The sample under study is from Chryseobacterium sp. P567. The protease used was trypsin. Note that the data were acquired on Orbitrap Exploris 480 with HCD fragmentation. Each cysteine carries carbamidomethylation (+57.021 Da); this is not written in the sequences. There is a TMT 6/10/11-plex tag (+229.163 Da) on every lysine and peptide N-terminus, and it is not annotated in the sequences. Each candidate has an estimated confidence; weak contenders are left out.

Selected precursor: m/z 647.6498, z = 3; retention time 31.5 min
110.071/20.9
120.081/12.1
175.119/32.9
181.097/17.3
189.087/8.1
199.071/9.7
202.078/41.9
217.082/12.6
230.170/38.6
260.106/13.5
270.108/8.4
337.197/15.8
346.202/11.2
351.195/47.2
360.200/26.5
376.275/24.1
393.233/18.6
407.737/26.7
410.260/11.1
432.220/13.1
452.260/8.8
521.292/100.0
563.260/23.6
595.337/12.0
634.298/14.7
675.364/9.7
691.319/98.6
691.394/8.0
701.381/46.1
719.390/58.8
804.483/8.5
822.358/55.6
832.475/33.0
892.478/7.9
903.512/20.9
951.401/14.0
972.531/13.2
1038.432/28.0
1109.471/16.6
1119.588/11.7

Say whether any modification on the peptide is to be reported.
No.

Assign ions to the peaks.
ion	m/z
b2	521.292
y6	691.319
b4	719.390
y7	822.358
b4-H2O	701.381
intact tag	230.170
b5	832.475
y1	175.119
y9	1038.432
y4	563.260
b6	903.512
b1	393.233
y10	1109.471
y5	634.298
y8	951.401
MQ internal	260.106
b7-H2O	972.531
y3	432.220
SE internal	217.082
b8	1119.588
SE-H2O internal	199.071
a5	804.483
SE-CO internal	189.087
a4	691.394

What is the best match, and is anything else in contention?
YQPTLASEMGAMQER
Assignment confidence: 0.99
Other contenders: none